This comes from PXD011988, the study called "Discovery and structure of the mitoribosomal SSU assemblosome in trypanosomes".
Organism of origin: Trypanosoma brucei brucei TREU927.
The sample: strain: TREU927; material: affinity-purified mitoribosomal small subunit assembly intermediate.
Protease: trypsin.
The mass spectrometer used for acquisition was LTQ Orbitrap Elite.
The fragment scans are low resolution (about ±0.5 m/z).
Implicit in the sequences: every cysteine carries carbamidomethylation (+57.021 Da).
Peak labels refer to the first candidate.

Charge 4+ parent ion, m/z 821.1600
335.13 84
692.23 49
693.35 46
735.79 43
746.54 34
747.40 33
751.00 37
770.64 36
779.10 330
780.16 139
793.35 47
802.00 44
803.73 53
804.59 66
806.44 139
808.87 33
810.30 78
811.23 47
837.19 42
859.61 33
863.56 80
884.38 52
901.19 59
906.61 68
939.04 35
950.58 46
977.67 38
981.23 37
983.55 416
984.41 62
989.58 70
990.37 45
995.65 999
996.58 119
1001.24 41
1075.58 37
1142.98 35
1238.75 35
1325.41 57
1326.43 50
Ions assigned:
m/z 335.13: y2 +CR
m/z 806.44: y7
m/z 779.10: y14^2+
m/z 950.58: y17^2+ +VED
m/z 1001.24: y18^2+ +T
m/z 863.56: b16^2+
m/z 1238.75: b23^2+
m/z 983.55: b28^3+
Possible identities:
  LGKPAVVDHDNITVEDPNRVGLNAATLDCR + a sodium ion in place of a proton (+21.982 Da) (site open) 40%
Precursor neutral mass: 3280.611 Da